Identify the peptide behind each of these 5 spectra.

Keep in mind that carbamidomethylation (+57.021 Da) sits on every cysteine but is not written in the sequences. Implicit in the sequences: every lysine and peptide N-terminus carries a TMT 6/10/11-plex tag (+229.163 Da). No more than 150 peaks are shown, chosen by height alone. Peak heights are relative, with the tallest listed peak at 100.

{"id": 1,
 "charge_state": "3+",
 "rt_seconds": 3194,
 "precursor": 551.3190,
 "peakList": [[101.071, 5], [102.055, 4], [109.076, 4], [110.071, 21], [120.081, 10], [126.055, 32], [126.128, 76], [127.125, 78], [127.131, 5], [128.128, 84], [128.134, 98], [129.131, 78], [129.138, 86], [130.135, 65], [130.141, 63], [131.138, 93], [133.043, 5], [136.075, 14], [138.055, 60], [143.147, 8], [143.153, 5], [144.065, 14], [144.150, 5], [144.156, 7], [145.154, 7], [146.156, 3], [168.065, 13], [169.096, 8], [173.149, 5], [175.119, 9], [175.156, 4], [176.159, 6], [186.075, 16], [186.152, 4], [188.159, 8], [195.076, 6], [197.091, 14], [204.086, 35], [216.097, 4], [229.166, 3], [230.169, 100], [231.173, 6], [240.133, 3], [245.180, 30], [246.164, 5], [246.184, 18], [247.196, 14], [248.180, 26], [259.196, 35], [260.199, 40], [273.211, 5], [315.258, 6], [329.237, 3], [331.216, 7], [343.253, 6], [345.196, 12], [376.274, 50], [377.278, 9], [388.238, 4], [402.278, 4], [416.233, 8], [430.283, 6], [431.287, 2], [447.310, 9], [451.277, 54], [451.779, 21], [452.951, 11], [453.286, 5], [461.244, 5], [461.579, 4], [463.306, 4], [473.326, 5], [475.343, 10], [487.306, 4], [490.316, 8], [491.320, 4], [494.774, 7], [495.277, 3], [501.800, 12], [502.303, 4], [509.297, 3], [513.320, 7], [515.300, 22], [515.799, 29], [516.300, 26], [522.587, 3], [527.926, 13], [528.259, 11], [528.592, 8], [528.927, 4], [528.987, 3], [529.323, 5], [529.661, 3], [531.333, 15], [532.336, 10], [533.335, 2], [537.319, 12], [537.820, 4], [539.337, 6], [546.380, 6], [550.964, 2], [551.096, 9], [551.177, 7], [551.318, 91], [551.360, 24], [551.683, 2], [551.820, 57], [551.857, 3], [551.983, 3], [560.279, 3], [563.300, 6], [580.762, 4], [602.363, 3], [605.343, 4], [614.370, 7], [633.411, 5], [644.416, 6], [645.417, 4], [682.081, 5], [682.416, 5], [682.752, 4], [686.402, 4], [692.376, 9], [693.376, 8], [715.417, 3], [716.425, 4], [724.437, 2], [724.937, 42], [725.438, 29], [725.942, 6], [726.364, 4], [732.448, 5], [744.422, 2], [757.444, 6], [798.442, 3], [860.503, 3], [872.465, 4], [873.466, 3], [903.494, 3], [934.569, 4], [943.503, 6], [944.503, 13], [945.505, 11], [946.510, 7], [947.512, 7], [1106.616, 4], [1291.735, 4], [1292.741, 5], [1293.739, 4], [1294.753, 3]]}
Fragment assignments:
ion	m/z
reporter	126.128
reporter	127.125
reporter	127.131
reporter	128.128
reporter	128.134
reporter	129.131
reporter	129.138
reporter	130.135
reporter	130.141
reporter	131.138
HexNAc fragment	138.055
HexNAc fragment	144.065
HexNAc-2H2O	168.065
HexNAc-H2O	186.075
HexNAc	204.086
tag ion	230.169
tag ion isotope	231.173
a_1	315.258
b_1	343.253
y_1	376.274
y_1 isotope	377.278
y_2	475.343
a_3	487.306
b_3	515.300
y_3	546.380
precursor+++	551.318
b_4	614.370
y_4	633.411
b_5	715.417
Y0++	724.937
Y0++ isotope	725.438
Y0++ 2nd isotope	725.942
b_7	903.494
y_7	934.569
y_9	1106.616
Interpretation: IGDVTTSAVK, carrying O-linked sugar of composition HexNAc1 (+203.079 Da) at an undetermined site
Est. probability: 90%
Precursor neutral mass: 1650.935 Da

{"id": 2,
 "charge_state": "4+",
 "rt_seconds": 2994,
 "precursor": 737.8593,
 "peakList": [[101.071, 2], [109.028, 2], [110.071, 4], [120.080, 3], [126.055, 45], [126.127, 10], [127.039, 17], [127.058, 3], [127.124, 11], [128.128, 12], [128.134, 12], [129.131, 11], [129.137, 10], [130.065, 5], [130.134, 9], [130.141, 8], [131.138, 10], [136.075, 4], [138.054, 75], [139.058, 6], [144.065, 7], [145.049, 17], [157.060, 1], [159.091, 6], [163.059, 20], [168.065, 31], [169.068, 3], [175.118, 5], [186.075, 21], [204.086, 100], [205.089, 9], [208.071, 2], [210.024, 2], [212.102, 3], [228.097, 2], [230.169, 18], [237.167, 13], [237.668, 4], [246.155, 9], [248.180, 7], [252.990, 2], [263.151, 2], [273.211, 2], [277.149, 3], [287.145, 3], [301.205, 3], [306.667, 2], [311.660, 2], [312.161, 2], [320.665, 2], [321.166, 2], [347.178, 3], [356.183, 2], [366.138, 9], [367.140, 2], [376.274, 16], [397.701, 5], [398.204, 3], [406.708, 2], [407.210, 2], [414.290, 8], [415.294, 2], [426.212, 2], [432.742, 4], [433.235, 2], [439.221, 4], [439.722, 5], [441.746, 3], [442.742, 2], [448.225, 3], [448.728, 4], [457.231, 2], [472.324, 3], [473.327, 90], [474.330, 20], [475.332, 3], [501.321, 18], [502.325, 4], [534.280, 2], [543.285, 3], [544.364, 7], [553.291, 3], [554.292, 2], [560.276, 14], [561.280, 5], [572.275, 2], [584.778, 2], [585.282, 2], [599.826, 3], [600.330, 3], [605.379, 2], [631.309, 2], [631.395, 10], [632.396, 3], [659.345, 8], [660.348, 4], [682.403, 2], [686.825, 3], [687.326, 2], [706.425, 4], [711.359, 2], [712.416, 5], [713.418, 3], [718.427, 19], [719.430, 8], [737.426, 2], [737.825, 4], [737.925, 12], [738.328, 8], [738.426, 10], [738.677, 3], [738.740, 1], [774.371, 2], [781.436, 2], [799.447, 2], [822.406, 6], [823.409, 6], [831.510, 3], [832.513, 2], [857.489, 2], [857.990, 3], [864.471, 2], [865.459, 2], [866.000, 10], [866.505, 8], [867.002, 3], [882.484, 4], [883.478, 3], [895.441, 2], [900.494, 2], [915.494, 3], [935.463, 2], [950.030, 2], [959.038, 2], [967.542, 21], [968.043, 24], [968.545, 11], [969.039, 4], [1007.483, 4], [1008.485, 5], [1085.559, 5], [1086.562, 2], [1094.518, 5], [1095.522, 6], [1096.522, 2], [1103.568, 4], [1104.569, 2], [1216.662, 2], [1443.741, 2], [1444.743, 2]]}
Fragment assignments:
ion	m/z
reporter	126.127
reporter	127.124
reporter	128.128
reporter	128.134
reporter	129.131
reporter	129.137
reporter	130.134
reporter	130.141
reporter	131.138
HexNAc fragment	138.054
HexNAc fragment isotope	139.058
HexNAc fragment	144.065
HexNAc-2H2O	168.065
HexNAc-2H2O isotope	169.068
HexNAc-H2O	186.075
HexNAc	204.086
HexNAc isotope	205.089
PN internal	212.102
tag ion	230.169
y_2++	237.167
y_2++ isotope	237.668
a_1	273.211
b_1	301.205
HexHexNAc	366.138
HexHexNAc isotope	367.140
y_1	376.274
b_2	414.290
b_2 isotope	415.294
y_2	473.327
y_2 isotope	474.330
y_2 2nd isotope	475.332
b_3	501.321
b_3 isotope	502.325
y_3	544.364
y_4	631.395
y_4 isotope	632.396
b_5	712.416
b_5 isotope	713.418
y_5	718.427
y_5 isotope	719.430
b_6-H2O	781.436
b_6	799.447
y_6	831.510
y_6 isotope	832.513
Y0++	866.000
Y0++ isotope	866.505
Y0++ 2nd isotope	867.002
b_7-H2O	882.484
b_7	900.494
Y1++	967.542
Y1++ isotope	968.043
Y1++ 2nd isotope	968.545
Y1++ 3rd isotope	969.039
Interpretation: ALSPN(HexNAc2Hex5)STISSAPK as its M+1 isotope
Est. probability: 90%
Formula: C116[13C]8H209N19[15N]2O59
Bond coverage: 11 of 12
Precursor neutral mass: 2947.408 Da (M+1 peak)

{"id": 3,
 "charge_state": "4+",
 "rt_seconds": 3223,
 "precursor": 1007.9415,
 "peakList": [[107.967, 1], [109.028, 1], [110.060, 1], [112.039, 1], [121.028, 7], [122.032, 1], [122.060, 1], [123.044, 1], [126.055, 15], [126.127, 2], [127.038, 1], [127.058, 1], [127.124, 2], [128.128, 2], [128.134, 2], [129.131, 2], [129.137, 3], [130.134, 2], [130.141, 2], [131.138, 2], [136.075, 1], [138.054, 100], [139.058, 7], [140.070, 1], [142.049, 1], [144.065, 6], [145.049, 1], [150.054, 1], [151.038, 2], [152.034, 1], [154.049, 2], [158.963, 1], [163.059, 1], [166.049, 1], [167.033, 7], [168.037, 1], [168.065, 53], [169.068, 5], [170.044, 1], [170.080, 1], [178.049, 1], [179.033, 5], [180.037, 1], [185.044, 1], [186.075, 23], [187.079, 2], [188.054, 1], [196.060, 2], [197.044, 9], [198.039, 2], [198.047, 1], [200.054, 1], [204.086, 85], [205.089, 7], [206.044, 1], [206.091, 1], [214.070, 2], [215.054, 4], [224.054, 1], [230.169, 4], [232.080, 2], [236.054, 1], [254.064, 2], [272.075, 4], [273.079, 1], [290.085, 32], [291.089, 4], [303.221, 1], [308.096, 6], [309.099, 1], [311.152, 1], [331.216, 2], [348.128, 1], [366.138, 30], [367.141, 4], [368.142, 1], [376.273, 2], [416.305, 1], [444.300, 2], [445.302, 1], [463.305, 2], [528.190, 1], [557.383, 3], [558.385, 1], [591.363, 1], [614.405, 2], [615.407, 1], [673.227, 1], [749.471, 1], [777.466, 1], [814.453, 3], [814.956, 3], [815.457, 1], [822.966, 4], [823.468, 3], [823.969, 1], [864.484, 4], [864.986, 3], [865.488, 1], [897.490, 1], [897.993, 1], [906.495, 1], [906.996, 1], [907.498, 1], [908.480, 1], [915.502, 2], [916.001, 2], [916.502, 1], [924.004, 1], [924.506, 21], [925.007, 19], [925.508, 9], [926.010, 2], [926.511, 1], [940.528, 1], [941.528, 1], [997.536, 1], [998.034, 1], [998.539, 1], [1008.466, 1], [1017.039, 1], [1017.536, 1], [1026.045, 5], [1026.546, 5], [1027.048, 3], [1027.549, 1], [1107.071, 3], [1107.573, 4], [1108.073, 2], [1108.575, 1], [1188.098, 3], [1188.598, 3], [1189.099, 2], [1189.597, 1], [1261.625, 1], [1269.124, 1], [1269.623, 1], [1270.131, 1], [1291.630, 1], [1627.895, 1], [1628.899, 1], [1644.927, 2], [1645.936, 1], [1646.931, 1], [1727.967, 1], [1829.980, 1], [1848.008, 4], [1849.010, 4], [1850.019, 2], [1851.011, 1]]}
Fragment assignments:
ion	m/z
reporter	126.127
reporter	127.124
reporter	128.128
reporter	128.134
reporter	129.131
reporter	129.137
reporter	130.134
reporter	130.141
reporter	131.138
imm(Y)	136.075
HexNAc fragment	138.054
HexNAc fragment isotope	139.058
HexNAc fragment	144.065
HexNAc-2H2O	168.065
HexNAc-2H2O isotope	169.068
HexNAc-H2O	186.075
HexNAc-H2O isotope	187.079
HexNAc	204.086
HexNAc isotope	205.089
HexNAc 2nd isotope	206.091
tag ion	230.169
NeuGc-H2O	290.085
NeuGc-H2O isotope	291.089
NeuGc	308.096
NeuGc isotope	309.099
b_1	331.216
HexHexNAc	366.138
HexHexNAc isotope	367.141
HexHexNAc 2nd isotope	368.142
y_1	376.273
b_2	444.300
b_2 isotope	445.302
y_2	463.305
Hex2HexNAc	528.190
b_3	557.383
b_3 isotope	558.385
b_4	614.405
b_4 isotope	615.407
a_5	749.471
b_5	777.466
Y0++	822.966
Y0++ isotope	823.468
Y0++ 2nd isotope	823.969
Y1++	924.506
Y1++ isotope	925.007
Y1++ 2nd isotope	925.508
Y1++ 3rd isotope	926.010
Y1+Fuc++	997.536
Y1+Fuc++ isotope	998.034
Y1+Fuc++ 2nd isotope	998.539
Y2++	1026.045
Y2++ isotope	1026.546
Y2++ 2nd isotope	1027.048
Y2++ 3rd isotope	1027.549
Y3++	1107.071
Y3++ isotope	1107.573
Y3++ 2nd isotope	1108.073
Y3++ 3rd isotope	1108.575
Y4++	1188.098
Y4++ isotope	1188.598
Y4++ 2nd isotope	1189.099
Y4++ 3rd isotope	1189.597
Y0	1644.927
Y0 isotope	1645.936
Y0 2nd isotope	1646.931
Y1	1848.008
Y1 isotope	1849.010
Y1 2nd isotope	1850.019
Y1 3rd isotope	1851.011
Interpretation: TLLGYYN(HexNAc4Hex5Fuc1NeuGc2)QSK as its M+1 isotope
Est. probability: 90%
Formula: C160[13C]8H269N21[15N]2O88
Bond coverage: 7 of 9
Precursor neutral mass: 4027.737 Da (M+1 peak)

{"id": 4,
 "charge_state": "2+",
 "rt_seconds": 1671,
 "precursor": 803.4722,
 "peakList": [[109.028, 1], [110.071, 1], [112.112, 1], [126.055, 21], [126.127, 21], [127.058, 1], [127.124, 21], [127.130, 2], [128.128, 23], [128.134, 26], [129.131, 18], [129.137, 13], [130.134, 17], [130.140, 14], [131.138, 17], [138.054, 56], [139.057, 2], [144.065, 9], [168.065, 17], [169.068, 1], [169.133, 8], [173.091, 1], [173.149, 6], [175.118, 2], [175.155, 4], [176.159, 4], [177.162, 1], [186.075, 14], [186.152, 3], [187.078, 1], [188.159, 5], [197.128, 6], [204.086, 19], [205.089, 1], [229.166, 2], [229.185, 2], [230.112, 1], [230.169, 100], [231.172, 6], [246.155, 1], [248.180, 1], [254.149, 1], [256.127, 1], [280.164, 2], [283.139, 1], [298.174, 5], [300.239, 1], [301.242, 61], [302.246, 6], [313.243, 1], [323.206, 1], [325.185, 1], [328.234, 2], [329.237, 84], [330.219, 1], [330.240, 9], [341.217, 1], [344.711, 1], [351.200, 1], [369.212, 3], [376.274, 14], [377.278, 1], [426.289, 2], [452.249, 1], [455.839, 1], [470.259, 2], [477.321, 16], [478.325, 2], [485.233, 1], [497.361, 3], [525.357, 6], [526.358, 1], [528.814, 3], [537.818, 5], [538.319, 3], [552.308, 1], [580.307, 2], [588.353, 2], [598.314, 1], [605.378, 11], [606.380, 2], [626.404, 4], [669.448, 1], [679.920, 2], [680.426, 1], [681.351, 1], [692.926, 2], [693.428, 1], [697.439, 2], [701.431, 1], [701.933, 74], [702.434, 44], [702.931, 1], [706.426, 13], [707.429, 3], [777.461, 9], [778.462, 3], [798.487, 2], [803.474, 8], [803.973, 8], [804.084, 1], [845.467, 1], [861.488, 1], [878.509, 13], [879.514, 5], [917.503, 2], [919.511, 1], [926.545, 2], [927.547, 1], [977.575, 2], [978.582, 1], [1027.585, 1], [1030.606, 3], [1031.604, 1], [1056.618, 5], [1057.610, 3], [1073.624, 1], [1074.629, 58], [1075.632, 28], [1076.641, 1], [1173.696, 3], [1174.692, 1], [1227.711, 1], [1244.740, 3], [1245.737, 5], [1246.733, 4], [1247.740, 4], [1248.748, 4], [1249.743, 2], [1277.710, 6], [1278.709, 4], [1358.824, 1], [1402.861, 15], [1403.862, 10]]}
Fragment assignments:
ion	m/z
reporter	126.127
reporter	127.124
reporter	127.130
reporter	128.128
reporter	128.134
reporter	129.131
reporter	129.137
reporter	130.134
reporter	130.140
reporter	131.138
HexNAc fragment	138.054
HexNAc fragment isotope	139.057
HexNAc fragment	144.065
HexNAc-2H2O	168.065
HexNAc-2H2O isotope	169.068
PV-CO internal	169.133
TA internal	173.091
HexNAc-H2O	186.075
HexNAc-H2O isotope	187.078
PV internal	197.128
HexNAc	204.086
HexNAc isotope	205.089
TQ internal	230.112
tag ion	230.169
tag ion isotope	231.172
PVT-H2O internal	280.164
PVT internal	298.174
a_1	301.242
a_1 isotope	302.246
b_1	329.237
b_1 isotope	330.240
PVTA internal	369.212
y_1	376.274
y_1 isotope	377.278
b_2	426.289
PVTAT internal	470.259
y_2	477.321
y_2 isotope	478.325
a_3	497.361
b_3	525.357
b_3 isotope	526.358
y_8-H2O++	528.814
y_8++	537.818
y_8++ isotope	538.319
y_3-NH3	588.353
PVTATQ internal	598.314
y_3	605.378
y_3 isotope	606.380
b_4	626.404
a_5	669.448
b_5	697.439
Y0++	701.933
Y0++ isotope	702.434
Y0++ 2nd isotope	702.931
y_4	706.426
y_4 isotope	707.429
y_5	777.461
y_5 isotope	778.462
b_6	798.487
precursor++	803.474
precursor++ isotope	803.973
y_6	878.509
y_6 isotope	879.514
b_7	926.545
b_7 isotope	927.547
y_7	977.575
y_7 isotope	978.582
y_8-H2O	1056.618
y_8	1074.629
y_8 isotope	1075.632
y_8 2nd isotope	1076.641
Y0	1402.861
Y0 isotope	1403.862
Interpretation: VPVTATQTK + O-linked sugar of composition HexNAc1 (+203.079 Da) (site open)
Est. probability: 90%
Precursor neutral mass: 1604.930 Da

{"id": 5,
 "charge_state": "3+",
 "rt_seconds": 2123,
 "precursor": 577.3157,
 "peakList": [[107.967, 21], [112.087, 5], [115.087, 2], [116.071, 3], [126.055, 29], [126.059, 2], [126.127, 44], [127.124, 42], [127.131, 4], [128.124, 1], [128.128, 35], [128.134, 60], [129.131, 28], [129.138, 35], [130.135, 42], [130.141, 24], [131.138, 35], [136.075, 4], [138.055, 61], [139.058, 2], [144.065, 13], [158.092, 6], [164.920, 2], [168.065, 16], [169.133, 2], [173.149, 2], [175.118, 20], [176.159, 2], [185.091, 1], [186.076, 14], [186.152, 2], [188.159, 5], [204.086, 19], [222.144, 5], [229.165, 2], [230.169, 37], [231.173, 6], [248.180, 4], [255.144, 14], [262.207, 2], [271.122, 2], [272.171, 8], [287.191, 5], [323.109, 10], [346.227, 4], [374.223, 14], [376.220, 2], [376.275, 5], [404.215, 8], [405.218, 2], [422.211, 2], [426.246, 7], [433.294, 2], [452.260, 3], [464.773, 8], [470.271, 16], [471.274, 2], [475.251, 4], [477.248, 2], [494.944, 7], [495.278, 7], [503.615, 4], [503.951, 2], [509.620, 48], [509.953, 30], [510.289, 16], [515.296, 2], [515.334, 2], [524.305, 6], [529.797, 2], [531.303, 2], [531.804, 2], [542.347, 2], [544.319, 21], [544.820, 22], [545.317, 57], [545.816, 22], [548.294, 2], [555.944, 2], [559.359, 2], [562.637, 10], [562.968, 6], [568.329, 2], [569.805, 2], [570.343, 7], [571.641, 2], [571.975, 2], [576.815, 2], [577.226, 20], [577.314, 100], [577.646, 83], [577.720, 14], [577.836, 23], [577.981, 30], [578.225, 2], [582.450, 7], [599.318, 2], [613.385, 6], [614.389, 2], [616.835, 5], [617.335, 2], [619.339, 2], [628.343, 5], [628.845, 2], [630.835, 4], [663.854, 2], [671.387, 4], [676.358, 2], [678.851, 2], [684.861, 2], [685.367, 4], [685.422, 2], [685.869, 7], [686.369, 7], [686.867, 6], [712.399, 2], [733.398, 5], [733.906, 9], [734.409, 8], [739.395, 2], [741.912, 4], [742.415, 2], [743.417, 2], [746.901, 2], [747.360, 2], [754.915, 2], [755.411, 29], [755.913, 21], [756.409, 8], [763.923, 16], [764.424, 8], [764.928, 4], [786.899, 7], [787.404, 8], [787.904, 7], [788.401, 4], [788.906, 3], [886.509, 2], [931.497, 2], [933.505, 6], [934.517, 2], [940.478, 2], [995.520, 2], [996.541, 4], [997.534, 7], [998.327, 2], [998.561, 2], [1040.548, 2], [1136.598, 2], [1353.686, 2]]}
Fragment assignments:
ion	m/z
imm(R-NH3)	112.087
reporter	126.127
reporter	127.124
reporter	127.131
reporter	128.124
reporter	128.128
reporter	128.134
reporter	129.131
reporter	129.138
reporter	130.135
reporter	130.141
reporter	131.138
HexNAc fragment	138.055
HexNAc fragment isotope	139.058
HexNAc fragment	144.065
y_1-NH3	158.092
HexNAc-2H2O	168.065
y_1	175.118
SP internal	185.091
HexNAc-H2O	186.076
HexNAc	204.086
tag ion	230.169
tag ion isotope	231.173
y_2-NH3	255.144
y_2	272.171
b_1	287.191
a_2	346.227
b_2	374.223
y_4-H2O	452.260
b_7++	464.773
y_4	470.271
y_4 isotope	471.274
Y0+++	509.620
Y0+++ isotope	509.953
Y0+++ 2nd isotope	510.289
a_4	542.347
b_4	570.343
precursor+++	577.314
precursor+++ isotope	577.646
precursor+++ 2nd isotope	577.981
y_5	599.318
b_10-H2O++	619.339
b_10++	628.343
b_10++ isotope	628.845
b_5	671.387
y_6	755.411
y_6 isotope	756.409
Y0++	763.923
Y0++ isotope	764.424
Y0++ 2nd isotope	764.928
y_8-NH3	940.478
b_8-NH3	1040.548
y_10-NH3	1136.598
Interpretation: GSPVTTREPTPR with O-linked sugar of composition HexNAc1 (+203.079 Da) (unlocalised)
Est. probability: 90%
Precursor neutral mass: 1728.925 Da

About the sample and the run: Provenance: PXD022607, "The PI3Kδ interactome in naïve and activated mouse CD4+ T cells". Sample source (organism): Mus musculus. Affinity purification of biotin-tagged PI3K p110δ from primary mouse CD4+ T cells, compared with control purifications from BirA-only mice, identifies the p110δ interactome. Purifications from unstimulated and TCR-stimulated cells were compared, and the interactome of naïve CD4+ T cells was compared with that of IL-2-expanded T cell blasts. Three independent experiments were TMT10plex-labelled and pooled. Proteins were cut into peptides with trypsin. Setup: Q Exactive Plus, HCD.